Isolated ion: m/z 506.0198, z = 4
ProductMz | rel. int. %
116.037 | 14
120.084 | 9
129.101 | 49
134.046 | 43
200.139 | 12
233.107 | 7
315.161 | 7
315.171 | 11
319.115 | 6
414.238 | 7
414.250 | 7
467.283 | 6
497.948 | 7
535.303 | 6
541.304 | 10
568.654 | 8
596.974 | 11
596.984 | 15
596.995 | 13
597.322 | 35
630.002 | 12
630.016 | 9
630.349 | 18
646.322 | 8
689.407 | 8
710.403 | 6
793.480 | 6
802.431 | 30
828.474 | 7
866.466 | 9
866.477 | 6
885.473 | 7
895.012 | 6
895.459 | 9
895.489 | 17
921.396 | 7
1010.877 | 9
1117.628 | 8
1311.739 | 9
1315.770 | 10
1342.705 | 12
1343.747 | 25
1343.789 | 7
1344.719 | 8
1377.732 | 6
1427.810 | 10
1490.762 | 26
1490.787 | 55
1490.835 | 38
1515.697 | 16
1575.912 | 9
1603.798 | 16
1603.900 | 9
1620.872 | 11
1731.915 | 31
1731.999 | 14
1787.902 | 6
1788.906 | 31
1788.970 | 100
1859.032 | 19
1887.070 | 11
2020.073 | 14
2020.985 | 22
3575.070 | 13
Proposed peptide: AKDVKFGADARALM(+15.99)LQGVD (secure, 99%)
Molecular formula: C87H145N25O28S; Monoisotopic mass: 2020.0412 Da; Error: +4.4 ppm; Backbone bonds with an ion: 10 of 18; Protein: 60 kDa heat shock protein, mitochondrial (HSPD1, P10809); Residues: 27-45; Protein's organism: Homo sapiens; Order taken from the database: A1-K2, K5-F6, G7-L13
Explained peaks: y1 134.05; b2 200.14; b3 315.17; b4 414.24; b6 689.41; b13 1343.75; b14 1490.79; b15++ 802.43; b15+++ 535.30; b16 1731.92; b16++ 866.47; b17 1788.97; b17+++ 596.98; b18+++ 630.00

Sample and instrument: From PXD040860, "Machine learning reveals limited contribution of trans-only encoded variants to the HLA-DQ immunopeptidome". Source organism: Homo sapiens. Experimental condition: run type: fraction series; strain: IHW09090; material: HLA-homozygous B lymphoblastoid cells; medium: RPMI with 15% fetal bovine serum and sodium pyruvate; extract: HLA-DQ-bound peptides (SPVL3 antibody affinity eluate); fraction: RP-HPLC fraction 22. Digestion protocol: none (no protease). Instrument for these spectra: TripleTOF 5600.